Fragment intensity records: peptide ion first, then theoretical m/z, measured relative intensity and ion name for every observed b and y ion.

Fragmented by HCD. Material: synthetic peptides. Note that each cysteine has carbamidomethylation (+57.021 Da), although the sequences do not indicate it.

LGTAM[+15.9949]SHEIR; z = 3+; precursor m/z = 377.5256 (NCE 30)
<peaks>
171.113, 20 <b(2)>
175.119, 54 <y(1)>
277.656, 19 <y(4)++>
288.203, 64 <y(2)>
321.172, 21 <y(5)++>
394.690, 36 <y(6)++>
417.246, 36 <y(3)>
430.208, 57 <y(7)++>
480.732, 28 <y(8)++>
509.243, 42 <y(9)++>
554.305, 44 <y(4)>
641.337, 100 <y(5)>
788.372, 26 <y(6)>
859.409, 13 <y(7)>
</peaks>

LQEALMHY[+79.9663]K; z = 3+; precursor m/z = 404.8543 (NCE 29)
<peaks>
147.113, 42 <y(1)>
242.150, 14 <b(2)>
264.104, 10 <y(3)++>
329.625, 19 <y(4)++>
386.167, 27 <y(5)++>
390.142, 83 <y(2)>
421.685, 23 <y(6)++>
442.230, 4 <b(4)>
486.206, 5 <y(7)++>
527.201, 100 <y(3)>
658.242, 94 <y(4)>
771.326, 30 <y(5)>
842.363, 29 <y(6)>
971.406, 3 <y(7)>
</peaks>

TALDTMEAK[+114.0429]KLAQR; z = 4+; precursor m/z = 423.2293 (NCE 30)
<peaks>
173.092, 75 <b(2)>
175.119, 33 <y(1)>
286.176, 6 <b(3)>
303.178, 28 <y(2)>
374.215, 62 <y(3)>
401.203, 15 <b(4)>
429.269, 40 <y(6)++>
464.788, 80 <y(7)++>
487.299, 80 <y(4)>
502.251, 24 <b(5)>
529.309, 72 <y(8)++>
594.830, 64 <y(9)++>
615.394, 6 <y(5)>
645.353, 73 <y(10)++>
694.366, 33 <b(12)++>
702.867, 100 <y(11)++>
759.409, 4 <y(12)++>
857.532, 19 <y(6)>
928.569, 17 <y(7)>
1057.611, 9 <y(8)>
</peaks>

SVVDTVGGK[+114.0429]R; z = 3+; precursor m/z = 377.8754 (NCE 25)
<peaks>
175.119, 3 <y(1)>
187.108, 32 <b(2)>
209.132, 2 <y(2)++>
237.643, 4 <y(3)++>
266.154, 3 <y(4)++>
286.176, 3 <b(3)>
315.688, 5 <y(5)++>
366.212, 7 <y(6)++>
401.203, 2 <b(4)>
417.257, 4 <y(2)>
423.725, 5 <y(7)++>
473.259, 8 <y(8)++>
474.278, 17 <y(3)>
502.251, 6 <b(5)>
531.300, 100 <y(4)>
630.368, 19 <y(5)>
731.416, 17 <y(6)>
846.443, 10 <y(7)>
</peaks>

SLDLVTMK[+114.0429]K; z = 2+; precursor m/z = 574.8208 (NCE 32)
<peaks>
147.113, 16 <y(1)>
201.123, 63 <b(2)>
311.173, 2 <y(4)++>
316.150, 100 <b(3)>
360.707, 2 <y(5)++>
389.251, 39 <y(2)>
429.234, 19 <b(4)>
520.291, 26 <y(3)>
528.303, 3 <b(5)>
621.339, 98 <y(4)>
720.407, 68 <y(5)>
833.491, 28 <y(6)>
948.518, 77 <y(7)>
</peaks>

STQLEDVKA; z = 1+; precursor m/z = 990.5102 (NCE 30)
<peaks>
218.150, 57 <y(2)>
317.146, 100 <b(3)>
317.218, 50 <y(3)>
430.230, 59 <b(4)>
432.245, 42 <y(4)>
559.272, 39 <b(5)>
561.288, 37 <y(5)>
674.299, 98 <b(6)>
773.368, 51 <b(7)>
</peaks>